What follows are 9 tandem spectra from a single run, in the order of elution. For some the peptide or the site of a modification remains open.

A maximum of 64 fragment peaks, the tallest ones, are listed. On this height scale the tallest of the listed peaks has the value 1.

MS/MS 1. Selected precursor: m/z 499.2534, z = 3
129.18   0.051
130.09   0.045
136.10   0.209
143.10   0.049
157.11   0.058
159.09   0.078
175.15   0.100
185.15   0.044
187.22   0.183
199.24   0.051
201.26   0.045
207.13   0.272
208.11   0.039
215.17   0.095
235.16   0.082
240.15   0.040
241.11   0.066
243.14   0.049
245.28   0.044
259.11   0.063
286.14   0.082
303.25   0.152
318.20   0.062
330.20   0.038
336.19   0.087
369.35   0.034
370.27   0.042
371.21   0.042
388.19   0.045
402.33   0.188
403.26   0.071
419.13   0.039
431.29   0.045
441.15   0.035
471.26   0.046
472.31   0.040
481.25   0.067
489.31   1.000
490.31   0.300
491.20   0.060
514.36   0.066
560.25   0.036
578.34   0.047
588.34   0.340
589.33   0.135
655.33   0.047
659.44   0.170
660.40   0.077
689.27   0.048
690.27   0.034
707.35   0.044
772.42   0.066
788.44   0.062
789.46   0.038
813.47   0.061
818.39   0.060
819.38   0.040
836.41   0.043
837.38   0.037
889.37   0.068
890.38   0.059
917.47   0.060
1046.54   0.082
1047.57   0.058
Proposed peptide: AYTLEEEAVSVQR at M+1, probability 0.99
Formula: C64H103N17O24
Cleavages seen: 11 of 12
Species: Homo sapiens
Observed mass: 1494.738 Da (M+1 peak)
Identified fragments:
| m/z | ion |
|---|---|
| 136.10 | Imm-Y |
| 157.11 | y1-H2O |
| 175.15 | y1 |
| 207.13 | a2 |
| 235.16 | b2 |
| 286.14 | y2-NH3 |
| 303.25 | y2 |
| 318.20 | b3-H2O |
| 330.20 | y6²⁺ |
| 336.19 | b3 |
| 402.33 | y3 |
| 403.26 | y3 iso1 |
| 431.29 | b4-H2O |
| 471.26 | y4-H2O |
| 489.31 | y4 |
| 490.31 | y4 iso1 |
| 578.34 | b5 |
| 588.34 | y5 |
| 589.33 | y5 iso1 |
| 659.44 | y6 |
| 660.40 | y6 iso1 |
| 707.35 | b6 |
| 788.44 | y7 |
| 789.46 | y7 iso1 |
| 818.39 | b7-H2O |
| 819.38 | b7-H2O iso1 |
| 836.41 | b7 |
| 917.47 | y8 |
| 1046.54 | y9 |
| 1047.57 | y9 iso1 |

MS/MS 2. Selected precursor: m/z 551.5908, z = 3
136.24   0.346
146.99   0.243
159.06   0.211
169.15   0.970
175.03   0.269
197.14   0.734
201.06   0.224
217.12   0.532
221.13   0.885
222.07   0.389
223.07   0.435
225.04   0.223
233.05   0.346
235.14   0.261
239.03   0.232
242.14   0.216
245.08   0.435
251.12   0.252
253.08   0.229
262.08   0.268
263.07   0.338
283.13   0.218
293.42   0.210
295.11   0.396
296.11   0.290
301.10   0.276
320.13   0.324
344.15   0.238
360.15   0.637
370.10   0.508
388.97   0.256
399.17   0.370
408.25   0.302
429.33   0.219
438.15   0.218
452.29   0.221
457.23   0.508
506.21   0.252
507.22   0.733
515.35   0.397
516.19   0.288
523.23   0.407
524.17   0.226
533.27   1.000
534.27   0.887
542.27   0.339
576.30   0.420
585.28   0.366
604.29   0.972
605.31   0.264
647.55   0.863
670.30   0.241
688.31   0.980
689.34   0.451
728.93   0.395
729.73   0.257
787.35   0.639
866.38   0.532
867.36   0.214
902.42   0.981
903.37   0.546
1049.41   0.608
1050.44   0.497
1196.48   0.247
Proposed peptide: PVYPFFDVCWHDK, probability 0.90
Species: Homo sapiens
Observed mass: 1651.751 Da
Identified fragments:
| m/z | ion |
|---|---|
| 136.24 | Imm-Y |
| 146.99 | y1 |
| 159.06 | Imm-W |
| 169.15 | a2 |
| 197.14 | b2 |
| 262.08 | y2 |
| 293.42 | y4²⁺ |
| 360.15 | b3 |
| 399.17 | y3 |
| 457.23 | b4 |
| 585.28 | y4 |
| 604.29 | b5 |
| 605.31 | b5 iso1 |
| 647.55 | y10²⁺ |
| 670.30 | y5-H2O |
| 688.31 | y5 |
| 689.34 | y5 iso1 |
| 728.93 | y11²⁺ |
| 787.35 | y6 |
| 866.38 | b7 |
| 867.36 | b7 iso1 |
| 902.42 | y7 |
| 903.37 | y7 iso1 |
| 1049.41 | y8 |
| 1050.44 | y8 iso1 |
| 1196.48 | y9 |

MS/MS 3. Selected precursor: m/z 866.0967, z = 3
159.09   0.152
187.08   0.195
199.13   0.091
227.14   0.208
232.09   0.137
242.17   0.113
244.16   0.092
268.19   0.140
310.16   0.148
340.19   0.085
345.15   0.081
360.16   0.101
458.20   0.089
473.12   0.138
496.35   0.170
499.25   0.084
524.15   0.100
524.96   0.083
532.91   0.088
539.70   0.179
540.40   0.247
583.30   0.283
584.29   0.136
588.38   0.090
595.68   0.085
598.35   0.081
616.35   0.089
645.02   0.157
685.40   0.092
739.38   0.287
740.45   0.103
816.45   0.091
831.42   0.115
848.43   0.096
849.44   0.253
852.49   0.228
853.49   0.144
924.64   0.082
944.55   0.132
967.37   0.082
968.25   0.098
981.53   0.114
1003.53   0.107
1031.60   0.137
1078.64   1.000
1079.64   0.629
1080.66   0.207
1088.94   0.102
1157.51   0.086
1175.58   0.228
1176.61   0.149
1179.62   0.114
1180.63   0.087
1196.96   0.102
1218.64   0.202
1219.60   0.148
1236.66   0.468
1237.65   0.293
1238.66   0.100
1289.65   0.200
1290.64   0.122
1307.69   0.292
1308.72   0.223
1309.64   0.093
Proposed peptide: VSVGDSASLQCQLAGTPEIGVSWYK at M+1, probability 0.90
Species: Homo sapiens
Observed mass: 2595.268 Da (M+1 peak)
Identified fragments:
| m/z | ion |
|---|---|
| 159.09 | Imm-W |
| 187.08 | b2 |
| 268.19 | b3-H2O |
| 310.16 | y2 |
| 458.20 | b5 |
| 496.35 | y3 |
| 583.30 | y4 |
| 584.29 | y4 iso1 |
| 598.35 | b7-H2O |
| 616.35 | b7 |
| 645.02 | b13²⁺ |
| 685.40 | b8-H2O |
| 739.38 | y6 |
| 740.45 | y6 iso1 |
| 816.45 | b9 |
| 852.49 | y7 |
| 853.49 | y7 iso1 |
| 944.55 | b10 |
| 981.53 | y8 |
| 1078.64 | y9 |
| 1079.64 | y9 iso1 |
| 1157.51 | b12-H2O |
| 1175.58 | b12 |
| 1176.61 | b12 iso1 |
| 1179.62 | y10 |
| 1180.63 | y10 iso1 |
| 1218.64 | y11-H2O |
| 1236.66 | y11 |
| 1237.65 | y11 iso1 |
| 1307.69 | y12 |
| 1308.72 | y12 iso1 |

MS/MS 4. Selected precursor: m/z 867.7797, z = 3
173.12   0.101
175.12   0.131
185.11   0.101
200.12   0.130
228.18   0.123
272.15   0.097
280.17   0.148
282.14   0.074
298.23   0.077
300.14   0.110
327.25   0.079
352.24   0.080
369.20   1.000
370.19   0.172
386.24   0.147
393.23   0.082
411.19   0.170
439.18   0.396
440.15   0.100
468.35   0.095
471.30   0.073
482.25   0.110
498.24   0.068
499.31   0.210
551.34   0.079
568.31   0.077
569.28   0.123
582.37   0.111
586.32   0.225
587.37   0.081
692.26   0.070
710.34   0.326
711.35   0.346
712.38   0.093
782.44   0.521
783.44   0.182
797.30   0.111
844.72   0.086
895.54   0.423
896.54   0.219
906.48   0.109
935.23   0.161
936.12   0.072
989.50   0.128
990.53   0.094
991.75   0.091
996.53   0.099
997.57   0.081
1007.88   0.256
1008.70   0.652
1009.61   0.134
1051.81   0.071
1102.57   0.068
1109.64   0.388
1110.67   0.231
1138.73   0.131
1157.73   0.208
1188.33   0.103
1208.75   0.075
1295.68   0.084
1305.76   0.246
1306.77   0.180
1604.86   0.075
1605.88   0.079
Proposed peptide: TAVNISPPSEPSDPVTILAENVPPR at M+1, probability 0.70
Observed mass: 2600.317 Da (M+1 peak)
Identified fragments:
| m/z | ion |
|---|---|
| 173.12 | b2 |
| 175.12 | y1 |
| 185.11 | y3²⁺ |
| 272.15 | y2 or b3 |
| 352.24 | y3-NH3 |
| 369.20 | y3 |
| 370.19 | y3 iso1 |
| 386.24 | b4 |
| 468.35 | y4 |
| 471.30 | a5 |
| 482.25 | b5-NH3 |
| 499.31 | b5 |
| 568.31 | b6-H2O |
| 569.28 | b6-NH3 |
| 582.37 | y5 |
| 586.32 | b6 |
| 587.37 | b6 iso1 |
| 711.35 | y6 |
| 712.38 | y6 iso1 |
| 782.44 | y7 |
| 783.44 | y7 iso1 |
| 797.30 | b16²⁺ |
| 844.72 | b17-H2O²⁺ |
| 895.54 | y8 |
| 896.54 | y8 iso1 |
| 996.53 | b10 |
| 1007.88 | y19²⁺ |
| 1008.70 | y9 |
| 1009.61 | y9 iso1 |
| 1051.81 | y20²⁺ |
| 1109.64 | y10 |
| 1110.67 | y10 iso1 |
| 1208.75 | y11 |
| 1295.68 | b13 |
| 1305.76 | y12 |
| 1306.77 | y12 iso1 |
| 1604.86 | y15 |
| 1605.88 | y15 iso1 |

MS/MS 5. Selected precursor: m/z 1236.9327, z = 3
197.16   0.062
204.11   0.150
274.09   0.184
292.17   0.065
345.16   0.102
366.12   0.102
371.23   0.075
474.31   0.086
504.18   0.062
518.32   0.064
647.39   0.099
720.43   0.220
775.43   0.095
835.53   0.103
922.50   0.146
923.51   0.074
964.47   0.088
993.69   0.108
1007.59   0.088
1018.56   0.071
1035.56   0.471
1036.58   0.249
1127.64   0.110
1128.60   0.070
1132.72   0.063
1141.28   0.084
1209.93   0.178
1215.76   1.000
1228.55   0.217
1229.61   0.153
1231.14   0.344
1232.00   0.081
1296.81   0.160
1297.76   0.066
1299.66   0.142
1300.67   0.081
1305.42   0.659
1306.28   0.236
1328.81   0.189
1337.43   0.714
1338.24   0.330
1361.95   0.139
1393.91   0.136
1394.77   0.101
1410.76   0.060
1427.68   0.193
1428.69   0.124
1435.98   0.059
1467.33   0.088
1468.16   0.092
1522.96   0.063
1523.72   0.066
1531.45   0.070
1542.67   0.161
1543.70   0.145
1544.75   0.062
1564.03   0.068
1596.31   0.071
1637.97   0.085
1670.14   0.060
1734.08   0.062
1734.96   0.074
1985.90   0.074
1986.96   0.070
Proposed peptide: KIEFEQFLPM(ox)MQAISNNKDQATYEDFVEGLR at M+1, probability 0.70
Observed mass: 3707.776 Da (M+1 peak)
Identified fragments:
| m/z | ion |
|---|---|
| 345.16 | y3 |
| 371.23 | b3 |
| 474.31 | y4 |
| 518.32 | b4 |
| 647.39 | b5 |
| 720.43 | y6 |
| 775.43 | b6 |
| 835.53 | y7 |
| 922.50 | b7 |
| 923.51 | b7 iso1 |
| 964.47 | y8 |
| 993.69 | y17²⁺ |
| 1007.59 | a8 |
| 1018.56 | b8-NH3 |
| 1035.56 | b8 |
| 1036.58 | b8 iso1 |
| 1127.64 | y9 |
| 1128.60 | y9 iso1 |
| 1228.55 | y10 |
| 1229.61 | y10 iso1 |
| 1299.66 | y11 |
| 1300.67 | y11 iso1 |
| 1337.43 | y23²⁺ |
| 1393.91 | y24²⁺ |
| 1427.68 | y12 |
| 1428.69 | y12 iso1 |
| 1467.33 | y25²⁺ |
| 1531.45 | y26²⁺ |
| 1542.67 | y13 |
| 1543.70 | y13 iso1 |
| 1734.08 | y29²⁺ |
| 1985.90 | y17 |
| 1986.96 | y17 iso1 |

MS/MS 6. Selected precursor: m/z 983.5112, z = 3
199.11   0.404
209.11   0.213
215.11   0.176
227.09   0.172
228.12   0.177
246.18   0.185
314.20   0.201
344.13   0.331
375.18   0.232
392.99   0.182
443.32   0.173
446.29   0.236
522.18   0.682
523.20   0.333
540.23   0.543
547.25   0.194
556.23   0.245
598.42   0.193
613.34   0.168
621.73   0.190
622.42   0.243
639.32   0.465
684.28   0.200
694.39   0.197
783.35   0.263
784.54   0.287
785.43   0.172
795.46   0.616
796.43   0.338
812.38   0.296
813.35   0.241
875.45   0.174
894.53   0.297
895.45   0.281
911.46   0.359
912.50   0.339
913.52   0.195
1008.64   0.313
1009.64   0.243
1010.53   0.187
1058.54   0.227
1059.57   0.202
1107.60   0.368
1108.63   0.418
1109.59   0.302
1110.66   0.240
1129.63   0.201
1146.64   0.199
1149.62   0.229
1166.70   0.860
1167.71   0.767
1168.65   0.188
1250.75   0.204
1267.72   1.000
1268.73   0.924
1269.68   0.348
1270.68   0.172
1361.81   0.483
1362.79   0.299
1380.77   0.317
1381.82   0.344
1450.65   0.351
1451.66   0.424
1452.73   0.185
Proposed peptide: EPPSFVQKPDPMDVLTGTNVTFTSIVK at M+1, probability 0.70; else EPPSFVQKPDPMDVLTGTN(deam)VTFTSIVK, probability 0.15
Species: Homo sapiens
Observed mass: 2947.512 Da (M+1 peak)
Identified fragments (top candidate):
| m/z | ion |
|---|---|
| 199.11 | a2 |
| 209.11 | b2-H2O |
| 227.09 | b2 |
| 228.12 | y2-H2O |
| 246.18 | y2 |
| 446.29 | y4 |
| 540.23 | b5-H2O |
| 547.25 | y5 |
| 639.32 | b6-H2O |
| 694.39 | y6 |
| 784.54 | b14²⁺ |
| 795.46 | y7 |
| 796.43 | y7 iso1 |
| 875.45 | y24³⁺ |
| 894.53 | y8 |
| 1008.64 | y9 |
| 1009.64 | y9 iso1 |
| 1107.60 | b10-H2O |
| 1109.59 | y10 |
| 1110.66 | y10 iso1 |
| 1149.62 | y11-NH3 |
| 1166.70 | y11 |
| 1167.71 | y11 iso1 |
| 1250.75 | y12-NH3 |
| 1267.72 | y12 |
| 1268.73 | y12 iso1 |
| 1380.77 | y13 |
| 1381.82 | y13 iso1 |
| 1450.65 | b13-H2O |

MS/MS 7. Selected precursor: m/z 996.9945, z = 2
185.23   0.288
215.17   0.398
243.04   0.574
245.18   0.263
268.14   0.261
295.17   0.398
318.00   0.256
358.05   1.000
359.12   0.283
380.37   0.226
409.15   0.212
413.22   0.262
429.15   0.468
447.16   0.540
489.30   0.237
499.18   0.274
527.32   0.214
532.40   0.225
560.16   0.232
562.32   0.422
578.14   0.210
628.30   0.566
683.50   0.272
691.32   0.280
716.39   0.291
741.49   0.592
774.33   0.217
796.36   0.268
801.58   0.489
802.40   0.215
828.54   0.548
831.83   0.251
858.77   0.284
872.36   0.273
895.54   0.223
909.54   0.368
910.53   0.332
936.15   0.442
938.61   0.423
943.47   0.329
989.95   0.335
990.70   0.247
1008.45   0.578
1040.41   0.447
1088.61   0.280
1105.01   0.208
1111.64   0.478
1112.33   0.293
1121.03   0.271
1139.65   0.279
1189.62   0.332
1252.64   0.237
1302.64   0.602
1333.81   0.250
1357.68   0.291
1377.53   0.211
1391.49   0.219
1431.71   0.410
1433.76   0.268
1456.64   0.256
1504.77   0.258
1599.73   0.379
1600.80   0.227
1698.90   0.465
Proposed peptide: IEDMAMLTFLHEPAVLY, probability 0.99
Formula: C92H141N19O26S2
Precursor mass error: +0.4 ppm
Cleavages seen: 10 of 16
Species: Homo sapiens
Observed mass: 1991.974 Da
Identified fragments:
| m/z | ion |
|---|---|
| 215.17 | a2 |
| 243.04 | b2 |
| 295.17 | y2 |
| 358.05 | b3 |
| 359.12 | b3 iso1 |
| 489.30 | b4 |
| 560.16 | b5 |
| 562.32 | y5 |
| 691.32 | b6 or y6 |
| 716.39 | b12²⁺ |
| 828.54 | y7 |
| 1088.61 | y9 |
| 1189.62 | y10 |
| 1302.64 | y11 or b11 |
| 1431.71 | b12 |
| 1433.76 | y12 |
| 1504.77 | y13 |
| 1599.73 | b14 |
| 1600.80 | b14 iso1 |
| 1698.90 | b15 |

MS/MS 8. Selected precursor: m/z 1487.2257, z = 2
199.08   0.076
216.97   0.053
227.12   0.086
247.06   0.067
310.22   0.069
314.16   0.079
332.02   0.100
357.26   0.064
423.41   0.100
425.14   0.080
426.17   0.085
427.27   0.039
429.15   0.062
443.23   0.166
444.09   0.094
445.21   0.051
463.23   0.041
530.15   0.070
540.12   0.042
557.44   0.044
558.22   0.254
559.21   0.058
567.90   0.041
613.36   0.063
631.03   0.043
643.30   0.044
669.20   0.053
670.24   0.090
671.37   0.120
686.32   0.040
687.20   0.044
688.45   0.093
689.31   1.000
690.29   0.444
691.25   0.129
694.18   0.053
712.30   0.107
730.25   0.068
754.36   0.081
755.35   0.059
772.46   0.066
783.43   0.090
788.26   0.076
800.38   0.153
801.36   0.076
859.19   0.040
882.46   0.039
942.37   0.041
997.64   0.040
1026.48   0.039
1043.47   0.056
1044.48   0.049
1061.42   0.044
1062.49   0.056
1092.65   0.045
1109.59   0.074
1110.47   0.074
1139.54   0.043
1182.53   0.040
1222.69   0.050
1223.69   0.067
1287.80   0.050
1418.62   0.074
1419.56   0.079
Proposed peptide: GWISENIPIVITTEPTDDTTVPESEDL at M+2, probability 0.90
Formula: C130H203N29O50
Cleavages seen: 10 of 26
Species: Homo sapiens
Observed mass: 2972.437 Da (M+2 peak)
Identified fragments:
| m/z | ion |
|---|---|
| 227.12 | b2-NH3 |
| 247.06 | y2 |
| 357.26 | b3 |
| 426.17 | b4-H2O |
| 463.23 | y4 |
| 669.20 | b6-H2O |
| 670.24 | b6-NH3 |
| 671.37 | y6-H2O |
| 687.20 | b6 |
| 689.31 | y6 |
| 690.29 | y6 iso1 |
| 772.46 | a7 |
| 783.43 | b7-NH3 |
| 788.26 | y7 |
| 800.38 | b7 |
| 801.36 | b7 iso1 |
| 1092.65 | b10-NH3 |
| 1109.59 | b10 |
| 1222.69 | b11 |
| 1418.62 | y13 |
| 1419.56 | y13 iso1 |

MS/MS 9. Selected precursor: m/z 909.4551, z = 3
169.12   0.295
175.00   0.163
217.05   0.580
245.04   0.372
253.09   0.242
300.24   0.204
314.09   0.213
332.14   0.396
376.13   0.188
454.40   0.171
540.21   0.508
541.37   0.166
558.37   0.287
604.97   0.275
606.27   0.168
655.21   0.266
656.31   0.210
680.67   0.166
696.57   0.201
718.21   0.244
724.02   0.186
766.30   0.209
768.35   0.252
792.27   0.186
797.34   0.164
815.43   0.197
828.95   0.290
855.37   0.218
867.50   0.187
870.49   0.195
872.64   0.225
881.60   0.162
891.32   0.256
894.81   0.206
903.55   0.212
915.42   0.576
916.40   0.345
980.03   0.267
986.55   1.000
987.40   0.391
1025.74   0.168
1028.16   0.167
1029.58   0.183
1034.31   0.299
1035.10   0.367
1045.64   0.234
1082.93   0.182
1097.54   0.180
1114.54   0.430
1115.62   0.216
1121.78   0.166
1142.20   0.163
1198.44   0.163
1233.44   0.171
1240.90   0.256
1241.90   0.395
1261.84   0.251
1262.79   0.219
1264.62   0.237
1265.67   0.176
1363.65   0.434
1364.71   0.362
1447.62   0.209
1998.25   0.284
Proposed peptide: IMSLVDPNHSGLVTFQAFIDFMSR at M+1, probability 0.80; else IMSLVDPNHSGLVTFQ(deam)AFIDFMSR, probability 0.05
Species: Homo sapiens
Observed mass: 2725.343 Da (M+1 peak)
Identified fragments (top candidate):
| m/z | ion |
|---|---|
| 175.00 | y1 |
| 217.05 | a2 |
| 245.04 | b2 |
| 314.09 | b3-H2O |
| 332.14 | b3 |
| 376.13 | y3-NH3 |
| 540.21 | y4 |
| 541.37 | y4 iso1 |
| 655.21 | y5 |
| 724.02 | b14-H2O²⁺ |
| 768.35 | y6 |
| 797.34 | b15-H2O²⁺ |
| 870.49 | b8 or b16²⁺ |
| 915.42 | y7 |
| 916.40 | y7 iso1 |
| 986.55 | y8 |
| 987.40 | y8 iso1 |
| 1034.31 | y18²⁺ |
| 1097.54 | y9-NH3 |
| 1114.54 | y9 |
| 1115.62 | y9 iso1 |
| 1240.90 | y22²⁺ |
| 1264.62 | b12 |
| 1265.67 | b12 iso1 |
| 1363.65 | b13 |
| 1364.71 | b13 iso1 |

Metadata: Sample: Homo sapiens. Recorded for this sample: material: skeletal muscle biopsy; clinical group: healthy (no neuromuscular disorder); extract: whole tissue protein lysate, tryptic digest. Proteins were subjected to digestion with trypsin. Tandem mass spectra were obtained on Orbitrap Fusion Lumos by means of HCD fragmentation. Fragments were measured at unit resolution, so match them within 0.5 m/z.